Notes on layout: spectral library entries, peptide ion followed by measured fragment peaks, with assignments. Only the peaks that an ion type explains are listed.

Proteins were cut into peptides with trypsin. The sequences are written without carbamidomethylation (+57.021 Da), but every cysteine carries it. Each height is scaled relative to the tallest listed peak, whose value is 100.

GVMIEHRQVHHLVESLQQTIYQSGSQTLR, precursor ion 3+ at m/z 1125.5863
2205.134:27 [b19-H2O] / 2051.070:9 [y18] / 1937.997:11 [y17] / 1920.982:3 [y17-NH3] / 1847.964:9 [b16-H2O] / 1838.907:12 [y16] / 1821.911:4 [y16-NH3] / 1734.890:41 [b15-H2O] /
1709.885:15 [y15] / 1622.848:7 [y14] / 1536.820:34 [b13] / 1509.771:26 [y13] / 1492.730:7 [y13-NH3] / 1437.759:2 [b12] / 1381.709:34 [y12] / 1364.687:4 [y12-NH3] /
1324.668:75 [b11] / 1296.671:46 [a11] / 1253.647:51 [y11] / 1187.611:100 [b10] / 1159.617:11 [b20-H2O²⁺] / 1152.599:30 [y10] / 1050.546:36 [b9] / 1039.517:76 [y9] /
1022.556:22 [a9] / 997.523:20 [b17²⁺] / 951.491:3 [b8] / 933.494:6 [b16²⁺] / 876.450:31 [y8] / 859.423:4 [y8-NH3] / 833.439:9 [b14²⁺] / 823.421:10 [b7] /
748.394:26 [y7] / 719.381:25 [b12²⁺] / 667.321:3 [b6] / 661.364:11 [y6] / 288.138:5 [b3] / 251.150:4 [int HL]
Probability correct: 0.99